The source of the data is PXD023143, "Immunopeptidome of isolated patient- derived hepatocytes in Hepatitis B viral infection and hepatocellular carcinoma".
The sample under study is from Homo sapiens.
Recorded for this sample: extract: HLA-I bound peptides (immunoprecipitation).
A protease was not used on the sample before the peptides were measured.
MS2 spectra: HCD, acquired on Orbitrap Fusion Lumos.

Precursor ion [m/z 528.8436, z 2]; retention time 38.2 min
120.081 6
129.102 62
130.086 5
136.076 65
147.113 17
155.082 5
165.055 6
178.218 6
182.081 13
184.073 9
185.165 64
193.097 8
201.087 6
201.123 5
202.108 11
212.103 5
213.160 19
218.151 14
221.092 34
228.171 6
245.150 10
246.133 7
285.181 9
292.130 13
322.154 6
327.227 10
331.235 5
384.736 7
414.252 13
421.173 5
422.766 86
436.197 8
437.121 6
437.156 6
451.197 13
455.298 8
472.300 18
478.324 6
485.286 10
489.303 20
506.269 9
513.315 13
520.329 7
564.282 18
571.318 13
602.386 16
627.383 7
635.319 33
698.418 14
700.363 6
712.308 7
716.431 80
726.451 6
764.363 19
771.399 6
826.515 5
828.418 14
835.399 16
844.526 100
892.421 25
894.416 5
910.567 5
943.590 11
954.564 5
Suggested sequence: LVKNLGTIAK
Conf.: confident, 99%
Also possible: none in contention
Elemental formula: C48H89N13O13; Monoisotopic mass: 1055.6703 Da; Precursor error: +2.2 ppm; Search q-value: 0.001; Source protein: Endoplasmin (HSP90B1, P14625); Location: 159-168; Species: Homo sapiens; Order not fixed by the main ion series: G6-T7
Marked peaks: 844.526 [y8+]; 422.766 [y8++]; 716.431 [y7+]; 185.165 [a2+]; 129.102 [y1-H2O+]; 489.303 [y5+]; 213.160 [b2+]; 472.300 [y9++]; 147.113 [y1+]; 602.386 [y6+]; 698.418 [y7-H2O+]; 218.151 [y2+]; 414.252 [y8-NH3++]; 943.590 [y9+]; 455.298 [b4+]; 520.329 [precursor-NH3++]; 228.171 [int VK]; 726.451 [b7+]; 331.235 [y3+]; 910.567 [b9+]; 130.086 [y1-NH3+]; 826.515 [y8-H2O+]; 201.123 [y2-NH3+]